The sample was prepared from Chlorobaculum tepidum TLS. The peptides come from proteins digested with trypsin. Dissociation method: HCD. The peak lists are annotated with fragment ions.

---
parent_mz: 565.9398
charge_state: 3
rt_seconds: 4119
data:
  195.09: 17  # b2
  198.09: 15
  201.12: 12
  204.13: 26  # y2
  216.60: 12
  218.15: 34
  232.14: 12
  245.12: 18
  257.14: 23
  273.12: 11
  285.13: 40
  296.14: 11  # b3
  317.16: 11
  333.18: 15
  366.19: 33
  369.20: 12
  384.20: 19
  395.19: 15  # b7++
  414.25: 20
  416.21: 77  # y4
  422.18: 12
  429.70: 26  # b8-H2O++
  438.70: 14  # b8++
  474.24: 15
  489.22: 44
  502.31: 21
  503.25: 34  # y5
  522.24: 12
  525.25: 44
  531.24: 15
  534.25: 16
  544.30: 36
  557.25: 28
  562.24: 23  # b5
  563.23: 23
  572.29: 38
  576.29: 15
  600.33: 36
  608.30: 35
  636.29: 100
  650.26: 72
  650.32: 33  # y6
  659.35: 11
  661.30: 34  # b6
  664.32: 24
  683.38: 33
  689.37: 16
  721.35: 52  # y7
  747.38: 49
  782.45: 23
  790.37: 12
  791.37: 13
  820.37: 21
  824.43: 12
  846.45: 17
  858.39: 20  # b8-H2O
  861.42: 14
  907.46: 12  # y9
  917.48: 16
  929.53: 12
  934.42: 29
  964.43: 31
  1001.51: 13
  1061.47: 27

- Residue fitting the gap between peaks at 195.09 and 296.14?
  Gap: 101.05 | Match: threonine (T) | Residue mass: 101.05

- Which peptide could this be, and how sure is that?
  GHTHEVQSVAFSPDGK (99%)
Probable co-eluting peptide: RM[Oxidation]QGFPGSGISDDDAK, 3+, precursor 566.26. Ions: 218.15 (y2), 333.18 (y3), 489.22 (b4), 563.23 (y5), 636.29 (b5), 650.26 (y6), 790.37 (b7), 820.37 (y8), 934.42 (b9), 964.43 (y10), 1061.47 (y11)